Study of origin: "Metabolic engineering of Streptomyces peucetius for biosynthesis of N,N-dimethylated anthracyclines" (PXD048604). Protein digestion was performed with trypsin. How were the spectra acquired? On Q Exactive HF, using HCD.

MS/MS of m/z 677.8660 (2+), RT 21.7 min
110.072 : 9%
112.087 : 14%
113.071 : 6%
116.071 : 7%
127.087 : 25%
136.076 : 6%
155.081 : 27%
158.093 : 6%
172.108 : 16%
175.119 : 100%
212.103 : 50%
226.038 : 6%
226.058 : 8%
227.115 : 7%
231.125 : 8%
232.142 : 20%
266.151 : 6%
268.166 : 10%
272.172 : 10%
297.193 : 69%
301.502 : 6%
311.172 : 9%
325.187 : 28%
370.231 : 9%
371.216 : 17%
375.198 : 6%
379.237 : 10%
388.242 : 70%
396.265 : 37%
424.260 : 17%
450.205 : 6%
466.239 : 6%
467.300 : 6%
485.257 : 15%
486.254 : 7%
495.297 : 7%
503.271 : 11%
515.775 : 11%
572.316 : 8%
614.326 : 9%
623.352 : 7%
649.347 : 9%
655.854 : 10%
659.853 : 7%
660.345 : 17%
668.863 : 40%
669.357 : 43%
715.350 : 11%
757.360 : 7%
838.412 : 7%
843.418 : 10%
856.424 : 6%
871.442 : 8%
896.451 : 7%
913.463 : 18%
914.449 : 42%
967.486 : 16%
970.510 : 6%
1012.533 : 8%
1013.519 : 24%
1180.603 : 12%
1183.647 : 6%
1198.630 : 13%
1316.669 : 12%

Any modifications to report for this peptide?
No reportable modification.

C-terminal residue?
That is arginine (R).

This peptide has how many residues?
Its length is 13 residues.

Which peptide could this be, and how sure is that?
#1 GPGLVAQTQDGRR, probability 99%

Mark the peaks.
immonium R-NH3 = 112.087, a2 = 127.087, b2 = 155.081, y1-NH3 = 158.093, y1 = 175.119, b3 = 212.103, PGL internal = 268.166, a4 = 297.193, b4 = 325.187, y3-H2O = 370.231, y3-NH3 = 371.216, y3 = 388.242, b5 = 424.260, y8++ = 466.239, a6 = 467.300, y4-H2O = 485.257, b6 = 495.297, y4 = 503.271, y9++ = 515.775, y10++ = 572.316, b7 = 623.352, y12++ = 649.347, precursor-H2O++ = 668.863, precursor-NH3++ = 669.357, y6-NH3 = 715.350, y7-NH3 = 843.418, y8-H2O = 913.463, y8-NH3 = 914.449, b10 = 967.486, y9-H2O = 1012.533, y9-NH3 = 1013.519, b12 = 1180.603